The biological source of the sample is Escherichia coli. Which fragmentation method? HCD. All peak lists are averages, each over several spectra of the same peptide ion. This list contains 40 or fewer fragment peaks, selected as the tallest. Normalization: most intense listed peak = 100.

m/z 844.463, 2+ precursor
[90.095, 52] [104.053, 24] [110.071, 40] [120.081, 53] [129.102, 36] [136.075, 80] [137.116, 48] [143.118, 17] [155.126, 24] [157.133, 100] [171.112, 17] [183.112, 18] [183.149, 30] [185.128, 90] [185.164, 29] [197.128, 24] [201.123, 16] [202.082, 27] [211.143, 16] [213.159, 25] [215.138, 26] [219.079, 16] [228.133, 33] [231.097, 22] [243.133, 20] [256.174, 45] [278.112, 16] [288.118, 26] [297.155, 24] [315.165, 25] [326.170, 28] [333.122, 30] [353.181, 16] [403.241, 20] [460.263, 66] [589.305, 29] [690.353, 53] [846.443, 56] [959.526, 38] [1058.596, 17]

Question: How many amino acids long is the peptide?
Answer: 16 amino acid residues.

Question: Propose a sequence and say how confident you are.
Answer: ALLNSMVIGVTEGFTK[Label:13C(6)15N(2)]
Certainty: very high

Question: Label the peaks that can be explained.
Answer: 104.053 Imm-M, 120.081 Imm-F, 137.116 y1-H2O, 143.118 internal IG-CO, 155.126 y1, 157.133 a2, 171.112 internal IG, 183.112 internal VT-H2O, 185.128 b2, 185.164 internal VI-CO, 201.123 internal VT, 202.082 internal NS, 213.159 internal VI, 219.079 internal SM, 228.133 internal LN, 231.097 internal TE, 256.174 y2, 288.118 internal TEG, 297.155 internal LNS-H2O, 315.165 internal LNS, 333.122 internal NSM, 403.241 y3, 460.263 y4, 589.305 y5, 690.353 y6, 846.443 y8, 959.526 y9, 1058.596 y10

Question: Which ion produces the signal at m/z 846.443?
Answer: The m/z 846.443 peak is y8, meaning the last 8 residues (GVTEGFTK), charge 1+.